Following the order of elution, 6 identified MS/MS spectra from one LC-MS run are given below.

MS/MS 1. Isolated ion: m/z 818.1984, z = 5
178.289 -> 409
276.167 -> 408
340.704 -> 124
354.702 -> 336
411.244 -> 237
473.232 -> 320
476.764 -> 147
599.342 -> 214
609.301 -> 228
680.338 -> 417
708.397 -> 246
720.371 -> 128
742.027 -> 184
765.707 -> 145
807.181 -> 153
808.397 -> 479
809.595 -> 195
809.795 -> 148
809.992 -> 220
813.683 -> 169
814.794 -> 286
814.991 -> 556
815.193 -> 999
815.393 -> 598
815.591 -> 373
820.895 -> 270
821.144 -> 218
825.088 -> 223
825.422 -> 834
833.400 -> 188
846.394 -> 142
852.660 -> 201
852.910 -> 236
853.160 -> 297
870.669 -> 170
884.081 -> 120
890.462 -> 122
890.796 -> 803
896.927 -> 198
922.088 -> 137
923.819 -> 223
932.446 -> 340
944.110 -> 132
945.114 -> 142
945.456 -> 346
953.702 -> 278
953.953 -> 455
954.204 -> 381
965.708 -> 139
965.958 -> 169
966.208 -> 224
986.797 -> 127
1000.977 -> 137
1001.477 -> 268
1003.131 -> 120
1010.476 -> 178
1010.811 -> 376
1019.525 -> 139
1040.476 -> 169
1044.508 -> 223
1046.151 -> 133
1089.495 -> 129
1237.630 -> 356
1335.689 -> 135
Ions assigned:
y2 +TR: 276.167
y5 +GFE: 609.301
y6 +A: 680.338
y7 +Q: 808.397
y8 +H: 945.456
y8++: 473.232
y15++: 896.927
y16++ +A: 932.446
y17++ +H: 1000.977
y23+++: 922.088
y25+++ +DK: 1003.131
y27+++ +MQ: 1089.495
b6: 708.397
b6++: 354.702
b7++ +I: 411.244
b8++ +M: 476.764
b18+++: 742.027
b19+++ +A: 765.707
b23+++: 944.110
b24+++ +Q: 986.797
b25+++ +A: 1010.476
parent-NH3^5: 814.794
parent-NH3^5 M+1: 814.991
parent-NH3^5 M+2: 815.193
parent-NH3^5 M+3: 815.393
y17++ M+1: 1001.477
b25+++ M+1: 1010.811
Call: ARPFVHIMQDKDIEENYHAQFMEQALHQAGFETR
Confidence: highly likely
Modified residues: none
Precursor error: +7.1 ppm

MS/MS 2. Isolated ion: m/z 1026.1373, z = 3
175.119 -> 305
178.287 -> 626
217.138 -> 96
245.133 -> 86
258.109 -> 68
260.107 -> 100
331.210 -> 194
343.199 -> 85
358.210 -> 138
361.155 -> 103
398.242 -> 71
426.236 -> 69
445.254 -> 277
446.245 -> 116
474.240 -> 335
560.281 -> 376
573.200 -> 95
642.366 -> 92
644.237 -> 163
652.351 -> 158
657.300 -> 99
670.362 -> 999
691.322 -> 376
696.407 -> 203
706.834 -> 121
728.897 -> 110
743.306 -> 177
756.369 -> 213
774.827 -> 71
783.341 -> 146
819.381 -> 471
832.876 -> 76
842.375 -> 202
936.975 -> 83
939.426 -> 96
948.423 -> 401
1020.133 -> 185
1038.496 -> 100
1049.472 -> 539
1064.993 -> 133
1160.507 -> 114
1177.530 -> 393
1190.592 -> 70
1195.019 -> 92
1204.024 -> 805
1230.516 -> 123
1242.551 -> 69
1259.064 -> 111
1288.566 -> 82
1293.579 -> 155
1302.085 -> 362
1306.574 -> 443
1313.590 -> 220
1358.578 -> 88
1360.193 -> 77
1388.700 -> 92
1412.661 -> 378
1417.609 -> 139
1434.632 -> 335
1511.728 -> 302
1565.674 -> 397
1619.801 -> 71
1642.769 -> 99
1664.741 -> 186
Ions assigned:
y1 +R: 175.119
y3 +GV: 331.210
y4 +N: 445.254
y5 +D: 560.281
y6 +M: 691.322
y7 +Q: 819.381
y8 +E: 948.423
y9 +T: 1049.472
y10 +Q: 1177.530
y11 +E: 1306.574
y12 +Q: 1434.632
y13 +M: 1565.674
y13++: 783.341
y14 +V: 1664.741
y14++: 832.876
y21++: 1204.024
y23++ +PV: 1302.085
b2 +IM: 245.133
b5 +TGA: 474.240
b7 +PV: 670.362
b12: 1242.551
b13 +A: 1313.590
b14 +V: 1412.661
b15 +V: 1511.728
b16 +M: 1642.769
y10-NH3: 1160.507
y11-H2O: 1288.566
y12-NH3: 1417.609
y13-NH3++: 774.827
y21-H2O++: 1195.019
y23-NH3++: 1293.579
b7-H2O: 652.351
a2: 217.138
a5: 446.245
a7: 642.366
parent-H2O+++: 1020.133
QE internal: 258.109
MQ internal: 260.107
MTGA internal: 361.155
PEGC(cam)E internal: 573.200
PEGC(cam)EA internal: 644.237
Call: IMTGAPVPEGC(cam)EAVVMQEQTEQMDNGVR
Confidence: almost certain
Modified residues: carbamidomethylation on C11
Precursor error: +4.3 ppm

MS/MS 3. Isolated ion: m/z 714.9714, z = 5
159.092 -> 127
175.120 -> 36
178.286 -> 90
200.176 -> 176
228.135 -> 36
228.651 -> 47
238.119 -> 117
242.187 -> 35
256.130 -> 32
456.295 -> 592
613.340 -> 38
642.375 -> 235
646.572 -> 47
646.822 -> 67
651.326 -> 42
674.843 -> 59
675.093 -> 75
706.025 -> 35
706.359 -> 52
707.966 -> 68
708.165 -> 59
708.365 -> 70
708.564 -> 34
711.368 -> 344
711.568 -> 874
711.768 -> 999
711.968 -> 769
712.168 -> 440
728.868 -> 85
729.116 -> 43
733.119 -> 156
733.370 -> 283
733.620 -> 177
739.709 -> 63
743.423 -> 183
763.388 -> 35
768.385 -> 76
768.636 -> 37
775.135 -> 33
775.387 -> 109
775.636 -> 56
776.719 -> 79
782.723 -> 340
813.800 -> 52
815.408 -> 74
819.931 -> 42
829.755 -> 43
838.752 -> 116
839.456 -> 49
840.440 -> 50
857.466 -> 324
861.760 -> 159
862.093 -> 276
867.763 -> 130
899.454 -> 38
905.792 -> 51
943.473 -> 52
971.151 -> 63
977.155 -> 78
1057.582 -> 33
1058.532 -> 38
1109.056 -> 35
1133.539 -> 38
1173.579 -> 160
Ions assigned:
y1 +R: 175.120
y4 +PIA: 456.295
y4++: 228.651
y5 +W: 642.375
y6 +T: 743.423
y7 +N: 857.466
y9 +SL: 1057.582
y11++ +PA: 613.340
b13++: 763.388
b14++ +I: 819.931
b18++: 1058.532
b18+++: 706.025
b19++ +T: 1109.056
b19+++: 739.709
b20++ +E: 1173.579
b20+++: 782.723
b22+++ +PA: 838.752
b23+++ +S: 867.763
b25+++ +LN: 943.473
b26+++ +T: 977.155
y7-H2O: 839.456
y7-NH3: 840.440
parent-H2O^5: 711.368
parent-NH3^5: 711.568
LN internal: 228.135
PAS-H2O internal: 238.119
LK internal: 242.187
PAS internal: 256.130
imm. W: 159.092
b18+++ M+1: 706.359
parent-NH3^5 M+1: 711.768
parent-NH3^5 M+2: 711.968
parent-NH3^5 M+3: 712.168
Call: YGKPETIDDLKQHIC(cam)LGFTEPASLNTWPIAR
Confidence: highly likely
Modified residues: carbamidomethylation on C15
Precursor error: +6.4 ppm

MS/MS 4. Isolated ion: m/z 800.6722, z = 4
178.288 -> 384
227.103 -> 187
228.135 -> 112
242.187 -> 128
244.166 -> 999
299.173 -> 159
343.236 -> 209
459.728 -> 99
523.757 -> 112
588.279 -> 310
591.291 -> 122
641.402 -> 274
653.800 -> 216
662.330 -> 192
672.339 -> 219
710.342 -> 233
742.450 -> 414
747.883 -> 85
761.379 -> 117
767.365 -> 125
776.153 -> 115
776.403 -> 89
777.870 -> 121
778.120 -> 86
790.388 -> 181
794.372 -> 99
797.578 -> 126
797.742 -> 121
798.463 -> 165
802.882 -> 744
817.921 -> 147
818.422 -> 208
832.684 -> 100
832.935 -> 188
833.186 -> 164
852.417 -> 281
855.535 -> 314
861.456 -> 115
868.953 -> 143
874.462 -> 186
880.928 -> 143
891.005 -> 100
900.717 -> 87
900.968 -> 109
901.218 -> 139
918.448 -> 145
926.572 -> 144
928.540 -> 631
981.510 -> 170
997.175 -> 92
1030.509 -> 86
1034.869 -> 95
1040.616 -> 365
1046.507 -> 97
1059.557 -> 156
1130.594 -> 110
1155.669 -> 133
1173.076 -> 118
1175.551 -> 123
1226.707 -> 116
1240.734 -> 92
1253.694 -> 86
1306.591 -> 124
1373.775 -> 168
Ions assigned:
y2 +PK: 244.166
y3 +V: 343.236
y6 +GQI: 641.402
y7 +T: 742.450
y8 +L: 855.535
y9 +A: 926.572
y10 +N: 1040.616
y12 +SL: 1240.734
y16++: 798.463
y18++ +NA: 891.005
b6: 591.291
b7 +A: 662.330
b8 +Q: 790.388
b9 +Q: 918.448
b9++: 459.728
b10 +Q: 1046.507
b10++: 523.757
b11 +E: 1175.551
b11++: 588.279
b12 +M: 1306.591
b12++: 653.800
b13++ +L: 710.342
b14++ +N: 767.365
b15++ +A: 802.882
b16++ +V: 852.417
b17++ +G: 880.928
b23++: 1173.076
b15-NH3++: 794.372
LN internal: 228.135
LNA internal: 299.173
Call: HIGPDAAQQQEMLNAVGAQSLNALTGQIVPK
Confidence: almost certain
Modified residues: none
Precursor error: +4.4 ppm

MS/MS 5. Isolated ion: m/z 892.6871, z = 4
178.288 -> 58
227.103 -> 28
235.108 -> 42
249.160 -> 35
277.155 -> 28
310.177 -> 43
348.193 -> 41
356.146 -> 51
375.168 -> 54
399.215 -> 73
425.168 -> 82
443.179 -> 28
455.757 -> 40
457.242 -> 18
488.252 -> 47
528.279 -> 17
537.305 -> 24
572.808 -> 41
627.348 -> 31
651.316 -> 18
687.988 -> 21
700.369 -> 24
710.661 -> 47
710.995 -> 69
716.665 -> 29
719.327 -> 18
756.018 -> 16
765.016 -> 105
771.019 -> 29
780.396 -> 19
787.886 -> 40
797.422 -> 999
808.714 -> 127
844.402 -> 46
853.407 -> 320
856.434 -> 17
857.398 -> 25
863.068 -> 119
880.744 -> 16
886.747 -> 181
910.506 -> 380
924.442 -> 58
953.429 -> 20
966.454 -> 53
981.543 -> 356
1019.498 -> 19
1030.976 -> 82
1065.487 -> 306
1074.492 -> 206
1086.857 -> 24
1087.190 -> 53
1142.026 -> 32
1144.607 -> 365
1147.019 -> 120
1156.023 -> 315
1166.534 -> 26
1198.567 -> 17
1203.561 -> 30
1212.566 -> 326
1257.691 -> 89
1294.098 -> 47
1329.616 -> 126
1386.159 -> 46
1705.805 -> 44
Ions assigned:
y2 +YK: 310.177
y4 +NL: 537.305
y5 +Y: 700.369
y6 +P: 797.422
y6++: 399.215
y7 +L: 910.506
y7++: 455.757
y8 +A: 981.543
y9 +Y: 1144.607
y9++: 572.808
y10 +L: 1257.691
b4: 457.242
b5 +A: 528.279
b6 +V: 627.348
b14++: 787.886
b15 +M: 1705.805
b15++: 853.407
b17++ +PE: 966.454
b18++ +E: 1030.976
b19++ +S: 1074.492
b19+++: 716.665
b20++ +Y: 1156.023
b20+++: 771.019
b21++ +L: 1212.566
b21+++: 808.714
b22++ +Y: 1294.098
b22+++: 863.068
b23++ +A: 1329.616
b23+++: 886.747
b24++ +L: 1386.159
b24+++: 924.442
b28+++: 1086.857
y6-NH3: 780.396
b2-NH3: 227.103
b15-H2O++: 844.402
b19-H2O++: 1065.487
b20-H2O++: 1147.019
b21-H2O++: 1203.561
YA internal: 235.108
YL-CO internal: 249.160
YL internal: 277.155
LYA internal: 348.193
PEE internal: 356.146
PYN internal: 375.168
PEES internal: 443.179
LPYN internal: 488.252
PYNLY internal: 651.316
PEESYL internal: 719.327
b28+++ M+1: 1087.190
Call: DKNVAVFDTAFHQTMPEESYLYALPYNLYK
Confidence: almost certain
Modified residues: none
Precursor error: +3.5 ppm

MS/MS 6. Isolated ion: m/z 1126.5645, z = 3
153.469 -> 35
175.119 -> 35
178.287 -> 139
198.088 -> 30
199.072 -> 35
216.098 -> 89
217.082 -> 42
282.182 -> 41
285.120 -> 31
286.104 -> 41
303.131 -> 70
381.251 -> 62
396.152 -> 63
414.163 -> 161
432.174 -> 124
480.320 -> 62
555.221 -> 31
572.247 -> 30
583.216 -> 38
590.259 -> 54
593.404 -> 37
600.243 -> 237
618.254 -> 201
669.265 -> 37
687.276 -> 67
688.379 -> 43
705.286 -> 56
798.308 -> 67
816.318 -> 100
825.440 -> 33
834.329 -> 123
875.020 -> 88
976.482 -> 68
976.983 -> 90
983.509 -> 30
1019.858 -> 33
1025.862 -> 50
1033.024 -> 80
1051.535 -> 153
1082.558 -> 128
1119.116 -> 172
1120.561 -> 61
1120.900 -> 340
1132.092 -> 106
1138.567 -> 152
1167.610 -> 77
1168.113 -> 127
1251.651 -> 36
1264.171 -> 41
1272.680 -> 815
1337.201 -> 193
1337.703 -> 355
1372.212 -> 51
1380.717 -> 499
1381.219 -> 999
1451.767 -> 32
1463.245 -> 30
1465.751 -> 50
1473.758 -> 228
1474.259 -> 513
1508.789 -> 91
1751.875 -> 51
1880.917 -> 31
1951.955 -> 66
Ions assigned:
y1 +R: 175.119
y5: 688.379
y6 +H: 825.440
y8 +PE: 1051.535
y9 +S: 1138.567
y10 +L: 1251.651
y12 +IS: 1451.767
y13 +G: 1508.789
y15 +NE: 1751.875
y16 +E: 1880.917
y17 +A: 1951.955
y17++: 976.482
y18++ +I: 1033.024
y19++ +V: 1082.558
y20++ +V: 1132.092
y21++ +A: 1167.610
y23++ +PL: 1272.680
y24++ +E: 1337.201
y25++ +S: 1380.717
y26++ +W: 1473.758
b2 +ES: 217.082
b4 +SQ: 432.174
b5 +W: 618.254
b6 +S: 705.286
b7 +E: 834.329
y23-NH3++: 1264.171
y25-NH3++: 1372.212
b2-H2O: 199.072
b3-H2O: 286.104
b4-H2O: 414.163
b5-H2O: 600.243
b6-H2O: 687.276
b7-H2O: 816.318
a5: 590.259
parent-H2O+++: 1120.561
SQ-H2O internal: 198.088
SQ internal: 216.098
PLA internal: 282.182
SSQ-H2O internal: 285.120
SSQ internal: 303.131
PLAV internal: 381.251
PLAVV internal: 480.320
PLAVVI internal: 593.404
y17++ M+1: 976.983
y21++ M+1: 1168.113
y24++ M+1: 1337.703
y25++ M+1: 1381.219
y26++ M+1: 1474.259
Call: ESSQWSEPLAVVIAENEGISLSPEHWEVVR
Confidence: almost certain
Modified residues: none
Precursor error: +4.2 ppm

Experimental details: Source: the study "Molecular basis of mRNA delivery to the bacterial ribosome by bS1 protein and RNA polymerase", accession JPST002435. Sample species: Escherichia coli. Digest: trypsin. Spectra were acquired by HCD fragmentation; the instrument was Orbitrap Fusion Lumos.